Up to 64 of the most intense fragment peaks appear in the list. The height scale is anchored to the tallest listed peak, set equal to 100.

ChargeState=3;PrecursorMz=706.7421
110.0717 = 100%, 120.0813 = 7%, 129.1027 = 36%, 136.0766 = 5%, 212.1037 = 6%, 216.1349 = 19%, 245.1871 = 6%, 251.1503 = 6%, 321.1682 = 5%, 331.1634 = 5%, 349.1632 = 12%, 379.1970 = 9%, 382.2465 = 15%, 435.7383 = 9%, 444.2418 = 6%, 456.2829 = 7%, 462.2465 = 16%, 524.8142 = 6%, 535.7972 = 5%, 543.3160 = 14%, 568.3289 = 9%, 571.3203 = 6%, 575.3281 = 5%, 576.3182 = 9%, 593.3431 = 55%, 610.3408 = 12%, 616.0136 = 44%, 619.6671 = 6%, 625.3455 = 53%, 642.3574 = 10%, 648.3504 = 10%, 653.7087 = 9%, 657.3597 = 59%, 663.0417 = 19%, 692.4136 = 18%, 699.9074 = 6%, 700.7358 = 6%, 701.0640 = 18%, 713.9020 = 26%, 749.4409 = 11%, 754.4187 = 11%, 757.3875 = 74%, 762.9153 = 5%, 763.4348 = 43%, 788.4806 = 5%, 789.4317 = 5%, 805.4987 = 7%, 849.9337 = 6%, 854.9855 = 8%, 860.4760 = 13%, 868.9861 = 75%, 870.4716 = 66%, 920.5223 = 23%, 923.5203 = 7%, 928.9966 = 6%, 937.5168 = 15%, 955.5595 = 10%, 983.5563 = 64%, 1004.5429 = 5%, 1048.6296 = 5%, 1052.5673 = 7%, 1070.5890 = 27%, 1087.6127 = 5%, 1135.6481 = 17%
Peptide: ARETLADLISKDIVPNHLL
P(correct): 0.99
Mods: none
Elemental formula: C94H160N26O29
Precursor mass error: +9.4 ppm
Matched intensity: 75%
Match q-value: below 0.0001
Species: Methanococcus maripaludis
Observed mass: 2117.204 Da
Order taken from the database: A1-L5, P15-N16
Peak assignments:
110.0717: H immonium
212.1037: internal PN
216.1349: internal SK
245.1871: y2
251.1503: internal HL
331.1634: internal SKD
349.1632: internal PNH
379.1970: b7++
382.2465: y3
435.7383: b8++
456.2829: internal KDIV
462.2465: internal PNHL
524.8142: y9++
535.7972: b10++
568.3289: y10++
571.3203: b5
576.3182: y5-NH3
593.3431: y5
642.3574: b6
648.3504: b12-H2O++
657.3597: b12++
692.4136: y6
700.7358: precursor-H2O+++
701.0640: precursor-NH3+++
713.9020: b13++
757.3875: b7
763.4348: b14++
805.4987: y7
860.4760: b16-NH3++
868.9861: b16++
870.4716: b8
920.5223: y8
928.9966: b17-NH3++
937.5168: b17++
955.5595: a9
983.5563: b9
1048.6296: y9
1070.5890: b10
1135.6481: y10

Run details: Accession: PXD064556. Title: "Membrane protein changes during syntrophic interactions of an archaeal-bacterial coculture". The study covers Nitratidesulfovibrio vulgaris str. Hildenborough and Methanococcus maripaludis S2. Recorded for this sample: material: whole cells; medium: CCMA medium, anaerobic, 37 °C; time: stationary phase. The protein sample was treated with trypsin for digestion. Fragmentation was carried out by HCD, with Orbitrap Exploris 480 as the instrument.